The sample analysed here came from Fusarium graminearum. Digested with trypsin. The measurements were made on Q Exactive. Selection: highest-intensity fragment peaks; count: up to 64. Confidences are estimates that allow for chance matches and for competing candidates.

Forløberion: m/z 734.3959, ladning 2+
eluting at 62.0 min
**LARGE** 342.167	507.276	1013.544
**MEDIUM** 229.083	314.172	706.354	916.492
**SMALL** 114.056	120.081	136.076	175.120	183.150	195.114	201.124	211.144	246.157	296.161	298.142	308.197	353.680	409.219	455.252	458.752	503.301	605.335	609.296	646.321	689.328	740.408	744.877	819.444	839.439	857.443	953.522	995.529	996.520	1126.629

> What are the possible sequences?
[+42.0106]-ADILPPLPAEYAR, 0.99

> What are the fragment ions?
1013.54 is y9 | 507.28 is y9 2+ | 342.17 is b3 | 314.17 is a3 | 706.35 is y6 | 916.49 is y8 | 229.08 is b2 | 1126.63 is y10 | 183.15 is LP-CO internal | 996.52 is y9-NH3 | 308.20 is LPP internal | 353.68 is y6 2+ | 211.14 is LP internal | 819.44 is y7 | 409.22 is y3 | 175.12 is y1 | 114.06 is b1 | 995.53 is y9-H2O | 455.25 is b4 | 689.33 is y6-NH3 | 458.75 is y8 2+ | 195.11 is PP internal | 609.30 is y5 | 605.34 is PPLPAE internal | 136.08 is Imm-Y | 298.14 is PAE internal | 246.16 is y2

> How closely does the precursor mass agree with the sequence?
The calculated m/z is 734.3957, so the error is +0.2 ppm.

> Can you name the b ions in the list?
b1, b2, b3 and b4.